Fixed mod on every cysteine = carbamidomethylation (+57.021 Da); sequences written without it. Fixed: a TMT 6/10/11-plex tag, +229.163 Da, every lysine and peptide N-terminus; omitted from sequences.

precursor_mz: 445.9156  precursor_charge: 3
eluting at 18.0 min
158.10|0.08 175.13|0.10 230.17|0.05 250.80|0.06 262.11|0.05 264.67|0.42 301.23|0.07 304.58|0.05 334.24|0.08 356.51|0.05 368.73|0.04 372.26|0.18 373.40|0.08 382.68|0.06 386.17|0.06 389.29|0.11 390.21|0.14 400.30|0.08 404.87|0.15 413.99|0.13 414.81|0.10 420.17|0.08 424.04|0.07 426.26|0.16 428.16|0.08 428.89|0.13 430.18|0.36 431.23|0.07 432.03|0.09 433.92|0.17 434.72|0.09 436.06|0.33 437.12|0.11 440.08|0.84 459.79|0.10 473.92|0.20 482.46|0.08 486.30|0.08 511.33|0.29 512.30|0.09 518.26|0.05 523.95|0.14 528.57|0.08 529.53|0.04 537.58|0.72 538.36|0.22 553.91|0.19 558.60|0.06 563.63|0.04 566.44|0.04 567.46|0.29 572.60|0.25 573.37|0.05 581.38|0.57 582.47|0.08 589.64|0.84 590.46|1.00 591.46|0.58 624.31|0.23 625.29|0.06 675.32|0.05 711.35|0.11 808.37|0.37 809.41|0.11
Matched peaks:
ion	m/z
y1+	175.13
y2+	262.11
y3+	390.21
y5+	624.31
y6+	711.35
y7+	808.37
y7++	404.87
y9++	518.26
b1+	301.23
b2+	372.26
b3++	264.67
b6++	400.30
b8++	537.58
b9++	581.38
y1-NH3+	158.10
b3-NH3+	511.33
b7++ or y8-H2O++	473.92
parent-H2O+++	440.08
b3-NH3+ isotope	512.30
y7+ isotope	809.41
Hits:
1. AARPSSFQSR, 0.99
Mods: only the fixed ones | Calculated mass: 1334.7258 Da | Mass error: -0.6 ppm | Matched intensity: 41% | Backbone bonds with an ion: 9 of 9 | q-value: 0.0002 | Protein's organism: Homo sapiens | Observed mass: 1334.725 Da

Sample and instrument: The sample is from Homo sapiens. Conditions of this sample: fraction: 17. The protease used was trypsin. Precursors were fragmented using CID; instrument: Orbitrap Fusion Lumos. MS2 resolution: low (0.5 m/z tolerance).